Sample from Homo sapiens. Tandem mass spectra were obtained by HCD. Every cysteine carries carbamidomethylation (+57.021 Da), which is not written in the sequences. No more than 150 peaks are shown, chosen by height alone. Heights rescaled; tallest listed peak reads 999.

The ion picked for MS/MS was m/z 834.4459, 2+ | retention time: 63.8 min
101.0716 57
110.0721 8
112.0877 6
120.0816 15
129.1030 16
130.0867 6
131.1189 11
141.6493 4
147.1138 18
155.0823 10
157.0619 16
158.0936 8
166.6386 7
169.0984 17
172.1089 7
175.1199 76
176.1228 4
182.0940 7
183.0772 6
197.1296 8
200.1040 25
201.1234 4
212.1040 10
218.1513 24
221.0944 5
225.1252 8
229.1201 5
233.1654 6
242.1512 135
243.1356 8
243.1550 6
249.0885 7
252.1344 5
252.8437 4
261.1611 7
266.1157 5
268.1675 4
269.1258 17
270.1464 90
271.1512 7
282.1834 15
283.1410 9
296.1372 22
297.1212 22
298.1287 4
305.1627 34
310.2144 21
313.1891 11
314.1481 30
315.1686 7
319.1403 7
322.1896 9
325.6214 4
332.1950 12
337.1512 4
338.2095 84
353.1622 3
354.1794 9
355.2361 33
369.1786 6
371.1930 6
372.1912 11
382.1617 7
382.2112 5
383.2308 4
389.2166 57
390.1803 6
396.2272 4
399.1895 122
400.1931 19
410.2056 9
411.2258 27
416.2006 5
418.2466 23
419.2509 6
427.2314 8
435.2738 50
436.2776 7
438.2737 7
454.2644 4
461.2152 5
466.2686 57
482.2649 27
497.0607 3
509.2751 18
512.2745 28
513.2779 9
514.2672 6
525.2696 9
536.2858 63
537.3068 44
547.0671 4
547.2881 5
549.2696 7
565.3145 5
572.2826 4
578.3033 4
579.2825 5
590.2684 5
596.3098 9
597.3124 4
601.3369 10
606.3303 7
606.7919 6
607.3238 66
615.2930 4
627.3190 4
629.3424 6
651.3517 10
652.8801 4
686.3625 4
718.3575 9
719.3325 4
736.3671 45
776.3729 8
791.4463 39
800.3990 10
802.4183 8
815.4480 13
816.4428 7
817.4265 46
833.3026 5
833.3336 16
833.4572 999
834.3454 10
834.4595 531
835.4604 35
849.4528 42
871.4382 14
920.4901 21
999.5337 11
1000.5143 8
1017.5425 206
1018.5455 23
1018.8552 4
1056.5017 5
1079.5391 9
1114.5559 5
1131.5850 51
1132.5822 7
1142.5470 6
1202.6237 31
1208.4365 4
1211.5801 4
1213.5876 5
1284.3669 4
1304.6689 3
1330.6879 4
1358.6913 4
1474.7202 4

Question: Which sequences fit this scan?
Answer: [Gln->pyro-Glu]-QIIQANPALEAFGNAK, 0.99

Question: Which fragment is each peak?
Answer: y10 at 1017.5425 | int IQ at 242.1512 | b3 at 338.2095 | y6 at 607.3238 | y5 at 536.2858 | y4 at 389.2166 | imm(Q) at 101.0716 | b4 at 466.2686 | y11 at 1131.5850 | y7 at 736.3671 | b5 at 537.3068 | y8 at 849.4528 | int IIQ at 355.2361 | y12 at 1202.6237 | int QAN at 314.1481 | int PALE at 411.2258 | int PALEA at 482.2649 | int QA at 200.1040 | y2 at 218.1513 | y10 isotope at 1018.5455 | y9 at 920.4901 | a3 at 310.2144 | y1 at 147.1138 | y10++ at 509.2751 | int PA at 169.0984 | y1-H2O at 129.1030 | int PAL at 282.1834 | imm(F) at 120.0816 | y3 at 332.1950 | int IQA at 313.1891 | y4-NH3 at 372.1912 | y10-H2O at 999.5337 | int NP at 212.1040 | b6 at 651.3517 | y7-H2O at 718.3575 | int ANP at 283.1410 | int ANPA at 354.1794 | int IQAN at 427.2314 | y10-NH3 at 1000.5143 | int LE at 243.1356 | b8-NH3 at 802.4183 | a2 at 197.1296 | b2 at 225.1252 | int FGN at 319.1403 | y3-NH3 at 315.1686 | int QA-CO at 172.1089 | a4 at 438.2737 | y11 isotope at 1132.5822 | y1-NH3 at 130.0867 | int IQ isotope at 243.1550 | int AFGN at 390.1803 | y11-NH3 at 1114.5559 | y13 at 1330.6879 | y2-NH3 at 201.1234 | int NPAL at 396.2272

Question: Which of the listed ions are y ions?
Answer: y1, y2, y3, y4, y5, y6, y7, y8, y9, y10, y11, y12 and y13.

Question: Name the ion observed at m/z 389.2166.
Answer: Peak m/z 389.2166 -> y4: the last 4 residues (GNAK), charge 1+.